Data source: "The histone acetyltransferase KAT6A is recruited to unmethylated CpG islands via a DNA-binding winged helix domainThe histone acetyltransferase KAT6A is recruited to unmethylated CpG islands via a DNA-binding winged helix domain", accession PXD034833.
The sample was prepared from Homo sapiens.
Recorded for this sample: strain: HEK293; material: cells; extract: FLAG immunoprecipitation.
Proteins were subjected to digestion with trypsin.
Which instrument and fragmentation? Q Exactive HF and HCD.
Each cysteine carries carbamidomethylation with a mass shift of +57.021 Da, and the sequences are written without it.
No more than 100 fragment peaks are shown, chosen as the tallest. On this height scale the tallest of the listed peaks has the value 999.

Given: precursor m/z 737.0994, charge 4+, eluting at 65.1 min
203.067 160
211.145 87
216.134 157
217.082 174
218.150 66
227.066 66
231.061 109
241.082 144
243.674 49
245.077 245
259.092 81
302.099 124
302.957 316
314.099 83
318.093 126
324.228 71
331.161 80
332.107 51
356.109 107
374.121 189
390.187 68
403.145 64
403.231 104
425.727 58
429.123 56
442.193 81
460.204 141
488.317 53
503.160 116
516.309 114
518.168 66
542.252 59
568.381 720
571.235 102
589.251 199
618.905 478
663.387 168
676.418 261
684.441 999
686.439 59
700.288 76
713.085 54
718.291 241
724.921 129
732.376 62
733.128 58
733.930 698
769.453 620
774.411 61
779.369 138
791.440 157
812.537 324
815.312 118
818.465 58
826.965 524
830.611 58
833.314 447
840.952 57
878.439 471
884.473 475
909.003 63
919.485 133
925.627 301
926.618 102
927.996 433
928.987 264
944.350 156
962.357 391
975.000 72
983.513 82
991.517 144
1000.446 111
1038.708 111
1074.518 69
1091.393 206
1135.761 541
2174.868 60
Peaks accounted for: {"203.067": "SD internal", "211.145": "PI internal", "216.134": "b2", "217.082": "ES internal", "227.066": "DE-H2O internal", "231.061": "DD internal", "241.082": "EE-H2O internal", "245.077": "DE internal", "259.092": "EE internal", "302.099": "DDA internal", "314.099": "ESD-H2O internal", "318.093": "SDD internal", "324.228": "PIL internal", "331.161": "b3", "332.107": "ESD internal", "356.109": "DEE-H2O internal", "374.121": "DEE internal", "403.145": "ADDT internal", "442.193": "b4-H2O", "460.204": "b4", "488.317": "y4", "503.160": "DEEE internal", "568.381": "y10^2", "571.235": "b5-H2O", "589.251": "b5", "618.905": "y11^2", "676.418": "y12^2", "684.441": "y6", "700.288": "b6-H2O", "718.291": "b6", "724.921": "y13-H2O^2", "733.930": "y13^2", "769.453": "y14^2", "812.537": "y7", "815.312": "b7-H2O", "826.965": "y15^2", "833.314": "b7", "884.473": "y16^2", "919.485": "y17-NH3^2", "925.627": "y8", "927.996": "y17^2", "944.350": "b8-H2O", "962.357": "b8", "983.513": "y18-H2O^2", "1038.708": "y9", "1091.393": "b9", "1135.761": "y10"}
Call: SKDEEEDEESDDADDTPILKPVSLLR
Probability correct: 99%
PTMs: none
Elemental formula: C122H197N31O53
Precursor mass error: +0.4 ppm
Bond coverage: 20 of 25
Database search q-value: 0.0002